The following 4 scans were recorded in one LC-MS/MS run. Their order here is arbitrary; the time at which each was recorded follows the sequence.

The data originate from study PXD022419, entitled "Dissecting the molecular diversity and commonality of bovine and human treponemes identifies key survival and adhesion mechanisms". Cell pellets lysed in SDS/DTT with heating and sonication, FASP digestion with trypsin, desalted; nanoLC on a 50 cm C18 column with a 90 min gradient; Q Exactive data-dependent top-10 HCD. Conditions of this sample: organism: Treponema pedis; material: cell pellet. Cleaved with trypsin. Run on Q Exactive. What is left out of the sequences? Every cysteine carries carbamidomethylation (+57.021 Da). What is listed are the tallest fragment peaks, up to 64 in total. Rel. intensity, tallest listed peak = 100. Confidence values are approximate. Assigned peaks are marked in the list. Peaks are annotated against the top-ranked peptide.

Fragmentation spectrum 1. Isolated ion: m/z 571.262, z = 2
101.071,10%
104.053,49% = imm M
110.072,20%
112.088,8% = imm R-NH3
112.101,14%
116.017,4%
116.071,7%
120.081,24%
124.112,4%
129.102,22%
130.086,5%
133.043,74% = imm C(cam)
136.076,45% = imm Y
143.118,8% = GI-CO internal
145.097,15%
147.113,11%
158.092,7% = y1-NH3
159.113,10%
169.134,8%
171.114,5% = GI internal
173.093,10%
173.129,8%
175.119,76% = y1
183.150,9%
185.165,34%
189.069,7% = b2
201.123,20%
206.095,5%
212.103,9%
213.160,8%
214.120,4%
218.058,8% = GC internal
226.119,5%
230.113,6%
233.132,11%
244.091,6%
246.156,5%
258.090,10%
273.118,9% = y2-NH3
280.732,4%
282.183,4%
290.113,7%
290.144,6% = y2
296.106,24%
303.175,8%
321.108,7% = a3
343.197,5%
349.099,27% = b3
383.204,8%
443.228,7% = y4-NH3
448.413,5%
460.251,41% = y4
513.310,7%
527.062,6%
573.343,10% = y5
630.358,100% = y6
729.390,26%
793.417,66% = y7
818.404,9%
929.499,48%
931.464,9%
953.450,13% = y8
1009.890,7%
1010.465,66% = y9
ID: MGCYGIGIDR (98%)
tR = 40.0 min

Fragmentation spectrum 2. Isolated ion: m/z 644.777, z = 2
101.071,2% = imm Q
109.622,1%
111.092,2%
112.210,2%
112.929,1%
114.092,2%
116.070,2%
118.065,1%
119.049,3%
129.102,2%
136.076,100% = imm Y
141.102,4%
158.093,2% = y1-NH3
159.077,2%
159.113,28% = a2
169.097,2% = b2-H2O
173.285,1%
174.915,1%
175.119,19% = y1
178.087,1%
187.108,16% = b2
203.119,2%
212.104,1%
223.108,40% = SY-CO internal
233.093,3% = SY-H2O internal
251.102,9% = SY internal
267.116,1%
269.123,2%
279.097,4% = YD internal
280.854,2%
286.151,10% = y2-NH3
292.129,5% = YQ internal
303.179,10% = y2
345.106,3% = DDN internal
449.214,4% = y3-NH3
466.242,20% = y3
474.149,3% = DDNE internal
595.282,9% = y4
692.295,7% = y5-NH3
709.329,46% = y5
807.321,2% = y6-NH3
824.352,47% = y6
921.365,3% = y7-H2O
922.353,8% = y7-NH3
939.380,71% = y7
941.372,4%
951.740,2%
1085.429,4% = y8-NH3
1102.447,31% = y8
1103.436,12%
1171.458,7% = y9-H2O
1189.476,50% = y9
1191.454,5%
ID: VSYDDNEYQR (99%)
tR = 24.8 min

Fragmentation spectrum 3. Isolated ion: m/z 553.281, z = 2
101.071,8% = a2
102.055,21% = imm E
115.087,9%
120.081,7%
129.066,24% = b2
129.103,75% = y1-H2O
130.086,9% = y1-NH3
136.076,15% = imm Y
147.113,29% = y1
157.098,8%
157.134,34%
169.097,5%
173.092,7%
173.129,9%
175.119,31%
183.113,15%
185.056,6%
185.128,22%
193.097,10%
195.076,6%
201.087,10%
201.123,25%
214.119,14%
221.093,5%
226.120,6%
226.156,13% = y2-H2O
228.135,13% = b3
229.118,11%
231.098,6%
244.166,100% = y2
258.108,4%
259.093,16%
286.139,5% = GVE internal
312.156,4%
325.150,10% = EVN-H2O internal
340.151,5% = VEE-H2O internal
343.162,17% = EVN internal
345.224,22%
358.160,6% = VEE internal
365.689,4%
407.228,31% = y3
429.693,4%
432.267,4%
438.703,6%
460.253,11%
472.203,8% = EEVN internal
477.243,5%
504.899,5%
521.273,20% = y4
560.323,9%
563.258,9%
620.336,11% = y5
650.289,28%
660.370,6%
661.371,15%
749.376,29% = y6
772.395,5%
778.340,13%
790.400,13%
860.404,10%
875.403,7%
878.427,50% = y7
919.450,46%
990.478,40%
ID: AGVEEVNYPK (99%)
tR = 28.2 min

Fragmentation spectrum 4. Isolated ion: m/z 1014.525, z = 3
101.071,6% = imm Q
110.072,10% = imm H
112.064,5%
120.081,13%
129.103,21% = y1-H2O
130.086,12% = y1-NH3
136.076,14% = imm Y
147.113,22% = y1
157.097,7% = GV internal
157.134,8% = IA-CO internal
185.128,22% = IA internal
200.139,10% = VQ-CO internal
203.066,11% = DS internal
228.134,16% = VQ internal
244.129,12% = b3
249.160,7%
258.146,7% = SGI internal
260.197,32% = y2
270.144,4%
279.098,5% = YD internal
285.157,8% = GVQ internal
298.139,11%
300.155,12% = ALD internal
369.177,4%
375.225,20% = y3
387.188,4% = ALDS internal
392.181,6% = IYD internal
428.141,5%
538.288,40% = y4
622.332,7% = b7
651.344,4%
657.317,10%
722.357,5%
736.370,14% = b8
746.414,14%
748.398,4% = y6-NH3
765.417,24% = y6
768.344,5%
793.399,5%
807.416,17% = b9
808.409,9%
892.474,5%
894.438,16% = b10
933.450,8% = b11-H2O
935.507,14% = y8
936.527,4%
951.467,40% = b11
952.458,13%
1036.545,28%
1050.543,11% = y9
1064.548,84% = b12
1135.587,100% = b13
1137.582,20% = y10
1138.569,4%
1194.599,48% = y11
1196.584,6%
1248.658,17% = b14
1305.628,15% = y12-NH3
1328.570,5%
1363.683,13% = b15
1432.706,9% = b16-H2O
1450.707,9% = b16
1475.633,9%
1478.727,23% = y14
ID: SGVVAAHNASGIALDSIGVQGSN[Deamidated]GINIYDLK (98%)
tR = 59.5 min